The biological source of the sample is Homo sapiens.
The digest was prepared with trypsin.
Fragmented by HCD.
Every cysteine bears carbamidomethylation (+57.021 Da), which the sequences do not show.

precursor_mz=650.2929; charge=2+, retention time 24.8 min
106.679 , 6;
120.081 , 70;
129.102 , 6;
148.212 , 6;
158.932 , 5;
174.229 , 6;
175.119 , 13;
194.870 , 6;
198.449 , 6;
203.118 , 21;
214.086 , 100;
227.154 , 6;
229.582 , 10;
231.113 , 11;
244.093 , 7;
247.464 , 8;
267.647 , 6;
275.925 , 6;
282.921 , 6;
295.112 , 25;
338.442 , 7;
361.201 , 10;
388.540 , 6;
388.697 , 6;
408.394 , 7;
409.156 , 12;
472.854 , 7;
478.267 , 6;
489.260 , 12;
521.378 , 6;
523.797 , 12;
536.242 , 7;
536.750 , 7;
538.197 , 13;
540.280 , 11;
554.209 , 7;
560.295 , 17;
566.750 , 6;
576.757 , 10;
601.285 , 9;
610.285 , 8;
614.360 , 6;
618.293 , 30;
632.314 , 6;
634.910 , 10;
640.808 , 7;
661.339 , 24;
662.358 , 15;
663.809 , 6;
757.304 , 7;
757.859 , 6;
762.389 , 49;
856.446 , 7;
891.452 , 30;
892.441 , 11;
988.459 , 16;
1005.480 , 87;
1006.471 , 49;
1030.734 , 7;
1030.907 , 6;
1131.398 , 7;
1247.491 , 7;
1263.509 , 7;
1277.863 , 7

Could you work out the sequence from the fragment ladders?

The precursor appears at m/z 650.2929 with charge 2+; its neutral mass is 1298.571 Da.

From a start of water plus a proton (19.018), the y ions read from the C-terminal end:
y1 175.119: +156.101 = R
y2 361.201: +186.082 = W
y3 489.260: +128.059 = Q
y4 560.295: +71.035 = A
y5 661.339: +101.044 = T
y6 762.389: +101.050 = T
y8 1005.480: +243.091 = maybe D + Q, or E + N, or G + W; order not shown
MH+ minus the last y ion: 294.10 = maybe F + M(+15.99), or M + Y; order not shown

Reading from the N-terminal end, the b series starts at a proton (1.007):
b2 295.112: +294.105 = maybe F + M(+15.99), or M + Y; order not shown
b3 409.156: +114.044 = N
b4 538.197: +129.041 = E

Partial sequence: [294.105]NETTAQWR.

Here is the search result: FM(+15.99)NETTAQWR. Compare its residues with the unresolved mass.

FM(+15.99) weighs 294.104, for the gap of 294.105.
Peptide mass: 1298.571 Da (calculated).

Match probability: 0.99
Fragment annotation: 175.12 = y1, 361.20 = y2, 489.26 = y3, 560.30 = y4, 661.34 = y5, 762.39 = y6, 1005.48 = y8, 576.76 = y9^2, 295.11 = b2, 409.16 = b3, 538.20 = b4, 988.46 = y8-17, 231.11 = b2-64, 618.29 = prec-64^2, 120.08 = immonium F